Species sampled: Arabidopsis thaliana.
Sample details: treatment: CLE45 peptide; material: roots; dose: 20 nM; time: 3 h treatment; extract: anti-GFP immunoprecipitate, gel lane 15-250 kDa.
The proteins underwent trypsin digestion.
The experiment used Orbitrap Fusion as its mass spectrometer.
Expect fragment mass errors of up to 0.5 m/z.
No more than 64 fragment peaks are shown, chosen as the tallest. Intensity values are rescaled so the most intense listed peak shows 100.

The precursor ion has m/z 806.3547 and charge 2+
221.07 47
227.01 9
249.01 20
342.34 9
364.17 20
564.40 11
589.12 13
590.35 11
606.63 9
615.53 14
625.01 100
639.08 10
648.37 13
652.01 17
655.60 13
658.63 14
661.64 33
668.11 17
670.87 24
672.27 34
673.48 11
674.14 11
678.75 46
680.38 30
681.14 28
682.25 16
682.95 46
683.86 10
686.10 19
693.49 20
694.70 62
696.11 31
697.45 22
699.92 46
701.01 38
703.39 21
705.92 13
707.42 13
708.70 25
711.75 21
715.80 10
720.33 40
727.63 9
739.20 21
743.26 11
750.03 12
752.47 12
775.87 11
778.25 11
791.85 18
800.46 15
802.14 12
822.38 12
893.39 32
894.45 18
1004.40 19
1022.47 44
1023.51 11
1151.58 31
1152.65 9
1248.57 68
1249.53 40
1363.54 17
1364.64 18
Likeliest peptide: TFDPEEAEEDKSSK, 99%
Mods: none
Mass error: +0.0 ppm
Share of listed intensity explained: 35%
Measured neutral mass: 1610.695 Da
Explained peaks:
221.07 47 a(2)
227.01 9 none
249.01 20 b(2)
342.34 9 none
364.17 20 b(3)
564.40 11 y(5)
589.12 13 none
590.35 11 none
606.63 9 none
615.53 14 none
625.01 100 y(11)²⁺
639.08 10 none
648.37 13 none
652.01 17 none
655.60 13 none
658.63 14 none
661.64 33 none
668.11 17 none
670.87 24 none
672.27 34 none
673.48 11 none
674.14 11 none
678.75 46 none
680.38 30 none
681.14 28 none
682.25 16 none
682.95 46 none
683.86 10 none
686.10 19 none
693.49 20 y(6)
694.70 62 none
696.11 31 none
697.45 22 none
699.92 46 none
701.01 38 none
703.39 21 none
705.92 13 none
707.42 13 none
708.70 25 none
711.75 21 none
715.80 10 none
720.33 40 none
727.63 9 none
739.20 21 none
743.26 11 none
750.03 12 none
752.47 12 none
775.87 11 none
778.25 11 none
791.85 18 none
800.46 15 none
802.14 12 none
822.38 12 y(7)
893.39 32 y(8)
894.45 18 y(8) isotope
1004.40 19 none
1022.47 44 y(9)
1023.51 11 y(9) isotope
1151.58 31 y(10)
1152.65 9 y(10) isotope
1248.57 68 y(11)
1249.53 40 y(11) isotope
1363.54 17 y(12)
1364.64 18 y(12) isotope